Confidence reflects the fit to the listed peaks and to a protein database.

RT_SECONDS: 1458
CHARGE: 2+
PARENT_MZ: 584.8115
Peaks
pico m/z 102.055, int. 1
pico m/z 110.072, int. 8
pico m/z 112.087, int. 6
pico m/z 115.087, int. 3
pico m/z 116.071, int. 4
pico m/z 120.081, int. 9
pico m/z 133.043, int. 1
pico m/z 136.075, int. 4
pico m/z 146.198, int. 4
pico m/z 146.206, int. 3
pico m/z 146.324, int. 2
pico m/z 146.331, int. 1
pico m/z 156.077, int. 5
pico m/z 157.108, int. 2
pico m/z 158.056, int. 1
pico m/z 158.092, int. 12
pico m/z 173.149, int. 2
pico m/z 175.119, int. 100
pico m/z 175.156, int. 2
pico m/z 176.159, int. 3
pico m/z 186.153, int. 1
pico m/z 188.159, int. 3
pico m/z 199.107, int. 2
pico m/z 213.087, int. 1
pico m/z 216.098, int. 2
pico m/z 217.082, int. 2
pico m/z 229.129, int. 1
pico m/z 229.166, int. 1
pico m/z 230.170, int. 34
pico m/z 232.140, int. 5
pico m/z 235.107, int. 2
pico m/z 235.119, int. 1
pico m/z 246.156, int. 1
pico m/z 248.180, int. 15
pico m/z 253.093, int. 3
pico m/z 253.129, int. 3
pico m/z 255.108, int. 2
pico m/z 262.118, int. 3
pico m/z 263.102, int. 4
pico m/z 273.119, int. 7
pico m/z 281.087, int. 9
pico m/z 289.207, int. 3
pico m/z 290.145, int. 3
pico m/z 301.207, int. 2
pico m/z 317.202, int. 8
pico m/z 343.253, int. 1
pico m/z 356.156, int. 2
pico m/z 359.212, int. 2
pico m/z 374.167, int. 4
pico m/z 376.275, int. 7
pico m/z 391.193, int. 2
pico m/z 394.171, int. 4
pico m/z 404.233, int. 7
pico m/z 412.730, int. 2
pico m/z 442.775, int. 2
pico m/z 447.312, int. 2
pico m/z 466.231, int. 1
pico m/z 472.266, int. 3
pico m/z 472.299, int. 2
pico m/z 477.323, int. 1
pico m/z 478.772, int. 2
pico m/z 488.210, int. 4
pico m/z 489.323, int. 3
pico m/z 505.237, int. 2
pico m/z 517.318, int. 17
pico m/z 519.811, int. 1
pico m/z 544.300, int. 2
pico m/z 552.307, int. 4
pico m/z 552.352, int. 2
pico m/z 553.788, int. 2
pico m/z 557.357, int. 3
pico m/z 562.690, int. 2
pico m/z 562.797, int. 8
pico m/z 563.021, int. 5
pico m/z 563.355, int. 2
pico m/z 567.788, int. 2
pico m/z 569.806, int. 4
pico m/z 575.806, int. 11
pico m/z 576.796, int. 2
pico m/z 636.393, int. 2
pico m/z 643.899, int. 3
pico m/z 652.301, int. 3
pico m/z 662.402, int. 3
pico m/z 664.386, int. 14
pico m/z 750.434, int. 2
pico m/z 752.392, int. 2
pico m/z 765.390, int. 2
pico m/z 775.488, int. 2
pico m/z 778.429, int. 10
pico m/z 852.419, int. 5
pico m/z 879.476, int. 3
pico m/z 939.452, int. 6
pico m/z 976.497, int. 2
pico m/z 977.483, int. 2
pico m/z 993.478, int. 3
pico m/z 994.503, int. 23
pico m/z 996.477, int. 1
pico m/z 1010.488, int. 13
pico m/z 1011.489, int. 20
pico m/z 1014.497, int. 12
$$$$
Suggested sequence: (tmt)-SSLFNTDR (confidence 99%)
Chemical formula: C47[13C]4H82N13[15N]O17 | Calculated monoisotopic mass: 1167.6087 Da | Precursor mass error: -0.2 ppm | Share of listed intensity explained: 56% | From protein: GDP-mannose 4,6-dehydratase (gmd, A0ABX6NAJ8) | Taxon: Oceanidesulfovibrio marinus
Peaks accounted for: 112.087 is imm. R-NH3; 120.081 is imm. F; 157.108 is y1-H2O; 158.092 is y1-NH3; 175.119 is y1; 216.098 is internal-NT; 217.082 is internal-TD; 230.170 is whole tag; 262.118 is internal-FN; 273.119 is y2-NH3; 289.207 is a1; 290.145 is y2; 317.202 is b1; 374.167 is y3-NH3; 391.193 is y3; 404.233 is b2; 488.210 is y4-NH3; 489.323 is a3; 505.237 is y4; 517.318 is b3; 575.806 is parent-H2O++; 636.393 is a4; 652.301 is y5; 664.386 is b4; 750.434 is a5; 765.390 is y6; 778.429 is b5; 852.419 is y7; 879.476 is b6; 976.497 is b7-H2O; 977.483 is b7-NH3; 994.503 is b7

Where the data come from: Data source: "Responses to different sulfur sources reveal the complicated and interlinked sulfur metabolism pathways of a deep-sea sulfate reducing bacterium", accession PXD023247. Sample: Oceanidesulfovibrio marinus. Experimental condition: run type: fraction series; strain: CS1; material: cells. Cleavage enzyme: trypsin. MS2 spectra: HCD, acquired on Q Exactive Plus.